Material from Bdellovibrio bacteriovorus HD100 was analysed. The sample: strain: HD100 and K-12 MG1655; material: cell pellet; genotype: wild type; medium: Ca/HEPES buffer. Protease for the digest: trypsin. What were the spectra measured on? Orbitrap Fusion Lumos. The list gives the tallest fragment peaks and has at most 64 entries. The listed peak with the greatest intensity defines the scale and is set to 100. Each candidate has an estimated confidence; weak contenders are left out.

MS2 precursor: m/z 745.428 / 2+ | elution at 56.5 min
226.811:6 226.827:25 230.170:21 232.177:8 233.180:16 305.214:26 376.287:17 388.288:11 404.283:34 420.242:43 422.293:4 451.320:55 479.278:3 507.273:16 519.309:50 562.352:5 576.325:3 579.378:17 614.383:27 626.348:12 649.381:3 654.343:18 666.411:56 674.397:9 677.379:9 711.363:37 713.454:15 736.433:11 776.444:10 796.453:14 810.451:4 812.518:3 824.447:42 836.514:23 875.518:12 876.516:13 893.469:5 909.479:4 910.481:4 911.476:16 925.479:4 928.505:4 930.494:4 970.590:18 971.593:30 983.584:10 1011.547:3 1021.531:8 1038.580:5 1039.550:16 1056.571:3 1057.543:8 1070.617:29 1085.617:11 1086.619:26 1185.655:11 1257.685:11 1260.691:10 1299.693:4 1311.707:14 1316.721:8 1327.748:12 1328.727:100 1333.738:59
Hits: {"(tmtpro)-DSFGISQK(tmtpro)": "99%"}
PTMs: a TMTpro tag on the N-terminus and a TMTpro tag on K8
Monoisotopic mass: 1488.8433 Da
Intensity explained: 39%
Bond coverage: 7 of 7
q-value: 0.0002
Species: Bdellovibrio bacteriovorus
Order not fixed by the main ion series: none
Peak assignments:
226.811 6 unassigned
226.827 25 unassigned
230.170 21 unassigned
232.177 8 unassigned
233.180 16 unassigned
305.214 26 cleaved tag
376.287 17 unassigned
388.288 11 unassigned
404.283 34 unassigned
420.242 43 b1
422.293 4 unassigned
451.320 55 y1
479.278 3 a2
507.273 16 b2
519.309 50 unassigned
562.352 5 y2-NH3
576.325 3 unassigned
579.378 17 y2
614.383 27 unassigned
626.348 12 a3
649.381 3 y3-NH3
654.343 18 b3
666.411 56 y3
674.397 9 unassigned
677.379 9 unassigned
711.363 37 b4
713.454 15 unassigned
736.433 11 unassigned
776.444 10 unassigned
796.453 14 a5
810.451 4 unassigned
812.518 3 unassigned
824.447 42 b5
836.514 23 y5
875.518 12 unassigned
876.516 13 unassigned
893.469 5 b6-H2O
909.479 4 unassigned
910.481 4 unassigned
911.476 16 b6
925.479 4 unassigned
928.505 4 unassigned
930.494 4 unassigned
970.590 18 unassigned
971.593 30 unassigned
983.584 10 y6
1011.547 3 unassigned
1021.531 8 b7-H2O
1038.580 5 unassigned
1039.550 16 unassigned
1056.571 3 unassigned
1057.543 8 unassigned
1070.617 29 y7
1085.617 11 unassigned
1086.619 26 unassigned
1185.655 11 unassigned
1257.685 11 unassigned
1260.691 10 unassigned
1299.693 4 unassigned
1311.707 14 unassigned
1316.721 8 unassigned
1327.748 12 unassigned
1328.727 100 unassigned
1333.738 59 unassigned